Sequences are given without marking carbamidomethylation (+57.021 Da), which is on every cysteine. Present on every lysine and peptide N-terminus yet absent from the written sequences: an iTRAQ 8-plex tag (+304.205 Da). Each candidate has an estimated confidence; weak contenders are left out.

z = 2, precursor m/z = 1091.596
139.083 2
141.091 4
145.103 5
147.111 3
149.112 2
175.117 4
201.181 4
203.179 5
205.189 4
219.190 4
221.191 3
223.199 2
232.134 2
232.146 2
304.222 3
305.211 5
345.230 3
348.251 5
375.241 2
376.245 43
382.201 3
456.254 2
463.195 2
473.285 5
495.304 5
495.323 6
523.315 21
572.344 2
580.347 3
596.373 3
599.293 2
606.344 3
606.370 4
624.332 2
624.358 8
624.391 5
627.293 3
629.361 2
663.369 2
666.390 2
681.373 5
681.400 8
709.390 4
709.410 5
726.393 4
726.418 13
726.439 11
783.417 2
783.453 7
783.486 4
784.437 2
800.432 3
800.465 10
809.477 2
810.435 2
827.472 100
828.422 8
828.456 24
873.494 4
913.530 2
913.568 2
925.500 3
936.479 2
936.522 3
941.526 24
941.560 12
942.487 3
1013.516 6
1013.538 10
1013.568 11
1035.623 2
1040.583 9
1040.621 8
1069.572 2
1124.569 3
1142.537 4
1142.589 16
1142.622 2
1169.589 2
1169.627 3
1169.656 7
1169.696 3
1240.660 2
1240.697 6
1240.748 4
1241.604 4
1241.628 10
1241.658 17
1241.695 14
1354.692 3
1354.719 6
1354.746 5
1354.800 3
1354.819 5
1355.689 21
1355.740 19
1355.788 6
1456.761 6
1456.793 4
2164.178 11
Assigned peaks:
- 175.117: y1 +R
- 345.230: y3 +IG
- 473.285: y4 +Q
- 572.344: y5 +V
- 629.361: y6 +G
- 726.418: y7 +P
- 827.472: y8 +T
- 942.487: y9 +D
- 1013.538: y10 +A
- 1142.589: y11 +E
- 1241.658: y12 +V
- 1354.719: y13 +I
- 376.245: b1 +A
- 523.315: b2 +F
- 624.358: b3 +T
- 681.400: b4 +G
- 828.456: b5 +F
- 941.526: b6 +I
- 1040.621: b7 +V
- 1169.656: b8 +E
- 1240.697: b9 +A
- 1355.740: b10 +D
- 1456.761: b11 +T
- 456.254: y4-NH3
- 709.390: y7-NH3
- 809.477: y8-H2O
- 1124.569: y11-H2O
- 606.344: b3-H2O
- 663.369: b4-H2O
- 810.435: b5-H2O
- 348.251: a1
- 495.323: a2
- 596.373: a3
- 800.465: a5
- 305.211: whole tag
Best match: AFTGFIVEADTPGVQIGR
Certainty: secure
Mods: only the fixed ones; Monoisotopic mass: 2181.1737 Da; Cleavages seen: 16 of 17; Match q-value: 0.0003; Protein's organism: Felis catus; Order not shown by the fragments: I16-G17

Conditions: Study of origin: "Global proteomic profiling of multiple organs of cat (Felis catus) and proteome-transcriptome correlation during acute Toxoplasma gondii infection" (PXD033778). The biological material was derived from Felis catus. Sample conditions: time: 7 days post-infection. Enzyme used for proteolysis: trypsin. For these measurements the instrument was TripleTOF 5600.